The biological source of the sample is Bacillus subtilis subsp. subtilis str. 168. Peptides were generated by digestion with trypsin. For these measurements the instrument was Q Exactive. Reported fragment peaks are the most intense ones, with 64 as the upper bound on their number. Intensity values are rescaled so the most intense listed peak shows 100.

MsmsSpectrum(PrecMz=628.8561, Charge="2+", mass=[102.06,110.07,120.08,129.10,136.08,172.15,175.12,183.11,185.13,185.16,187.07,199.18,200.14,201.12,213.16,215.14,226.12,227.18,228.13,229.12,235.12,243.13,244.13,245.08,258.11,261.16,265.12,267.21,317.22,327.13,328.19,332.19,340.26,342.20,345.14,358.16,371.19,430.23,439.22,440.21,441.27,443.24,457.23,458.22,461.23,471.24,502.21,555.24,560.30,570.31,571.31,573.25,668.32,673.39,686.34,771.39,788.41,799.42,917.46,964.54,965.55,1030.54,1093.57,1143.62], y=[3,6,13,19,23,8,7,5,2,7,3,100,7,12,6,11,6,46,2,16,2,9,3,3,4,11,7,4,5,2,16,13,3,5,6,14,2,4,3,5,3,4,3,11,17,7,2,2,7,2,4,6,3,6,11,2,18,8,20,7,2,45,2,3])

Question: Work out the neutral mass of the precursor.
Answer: 1255.698 Da, the result of (m/z minus 1.00728) times 2.

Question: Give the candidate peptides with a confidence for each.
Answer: LILEDLVEANK (99%)

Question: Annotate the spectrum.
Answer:
102.06  imm(E)
129.10  y1-H2O
185.16  internal LV-CO
199.18  a2
201.12  internal DL-CO
213.16  internal LV
215.14  internal LE-CO
227.18  b2
229.12  internal DL
243.13  internal LE
244.13  y2-NH3
245.08  internal ED
261.16  y2
328.19  internal DLV
332.19  y3
340.26  b3
342.20  internal LVE
358.16  internal LED
457.23  internal EDLV
461.23  y4
471.24  internal ILED
560.30  y5
673.39  y6
771.39  y7-NH3
788.41  y7
917.46  y8
1030.54  y9
1093.57  b10-NH3
1143.62  y10